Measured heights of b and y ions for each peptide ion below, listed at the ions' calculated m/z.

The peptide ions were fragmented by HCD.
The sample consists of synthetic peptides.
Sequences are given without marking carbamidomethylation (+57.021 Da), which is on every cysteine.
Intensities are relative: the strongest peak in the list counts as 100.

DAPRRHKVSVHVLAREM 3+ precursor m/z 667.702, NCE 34
150.058=35% y1
187.071=21% b2
279.101=11% y2
298.667=14% b5(2+)
367.196=9% b6(2+)
428.229=70% y7(2+)
431.244=22% b7(2+)
435.202=11% y3
440.225=10% b4
477.763=9% y8(2+)
506.239=26% y4
521.279=12% y9(2+)
524.294=15% b9(2+)
573.828=29% b10(2+)
596.326=19% b5
619.323=100% y5
634.861=14% y11(2+)
642.358=79% b11(2+)
691.892=30% b12(2+)
703.390=50% y12(2+)
718.392=81% y6
748.434=27% b13(2+)
781.441=23% y13(2+)
783.952=15% b14(2+)
855.451=61% y7
954.519=11% y8
1041.551=27% y9
1140.619=16% y10

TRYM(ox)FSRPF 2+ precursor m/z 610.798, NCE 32
166.086=11% y1
258.156=23% b2
263.139=100% y2
419.240=12% y3
479.732=60% b7(2+)
506.272=15% y4
653.341=24% y5
963.439=27% y7

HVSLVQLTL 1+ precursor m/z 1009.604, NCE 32
237.135=100% b2
324.167=35% b3
437.251=70% b4
474.292=3% y4
536.319=98% b5
664.378=83% b6
777.462=52% b7
878.509=24% b8

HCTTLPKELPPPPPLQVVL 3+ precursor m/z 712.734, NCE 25
132.102=3% y1
231.170=30% y2
298.097=4% b2
484.237=3% b8(2+)
540.779=25% b9(2+)
589.305=15% b10(2+)
613.276=21% b5
637.832=16% b11(2+)
686.358=30% b12(2+)
734.884=19% b13(2+)
783.411=3% b14(2+)
839.953=38% b15(2+)
903.982=100% b16(2+)
953.516=62% b17(2+)
1056.645=3% y10
1080.551=11% b9

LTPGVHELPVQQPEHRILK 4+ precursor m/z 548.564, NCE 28
147.113=4% y1
187.144=22% y3(2+)
215.139=18% b2
260.197=1% y2
303.174=4% b6(2+)
333.724=1% y5(2+)
446.772=6% y7(2+)
448.930=6% y11(3+)
574.830=3% y9(2+)
575.325=6% y14(3+)
608.348=3% y15(3+)
624.365=2% y10(2+)
627.355=4% y16(3+)
659.706=100% y17(3+)
672.891=20% y11(2+)
693.388=6% y18(3+)
729.433=7% y12(2+)
793.954=4% y13(2+)
862.484=4% y14(2+)
892.536=9% y7

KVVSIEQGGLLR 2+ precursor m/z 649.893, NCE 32
175.119=11% y1
228.171=12% b2
288.203=2% y2
327.239=11% b3
414.271=3% b4
458.309=2% y4
515.330=12% y5
527.355=5% b5
643.389=20% y6
656.398=2% b6
772.431=39% y7
784.456=1% b7
885.515=20% y8
972.547=74% y9
1011.583=1% b10
1071.616=100% y10
1124.667=1% b11
1170.684=28% y11

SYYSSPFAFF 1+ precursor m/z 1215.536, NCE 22
251.103=1% b2
313.155=1% y2
384.192=2% y3
414.166=3% b3
501.198=1% b4
588.230=4% b5
628.313=100% y5
685.283=2% b6
715.345=17% y6
802.377=7% y7
832.351=6% b7
903.388=34% b8
965.440=8% y8
1050.457=35% b9

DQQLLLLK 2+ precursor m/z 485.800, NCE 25
147.113=26% y1
244.093=59% b2
260.197=27% y2
364.257=2% y6(2+)
372.151=19% b3
373.281=34% y3
428.287=5% y7(2+)
485.235=12% b4
486.365=34% y4
598.320=8% b5
599.449=45% y5
711.404=7% b6
727.508=100% y6
824.488=3% b7

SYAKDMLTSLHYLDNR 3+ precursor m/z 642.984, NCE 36
175.119=12% y1
251.103=29% b2
289.162=100% y2
322.140=2% b3
404.189=10% y3
409.201=22% y6(2+)
509.259=4% y8(2+)
517.273=26% y4
559.783=6% y9(2+)
565.262=7% b5
616.325=10% y10(2+)
680.336=65% y5
681.845=3% y11(2+)
696.302=4% b6
739.359=11% y12(2+)
803.406=7% y13(2+)
809.386=3% b7
817.395=44% y6
910.434=3% b8
930.479=14% y7
1017.511=25% y8
1118.559=25% y9
1231.643=7% y10
1362.683=2% y11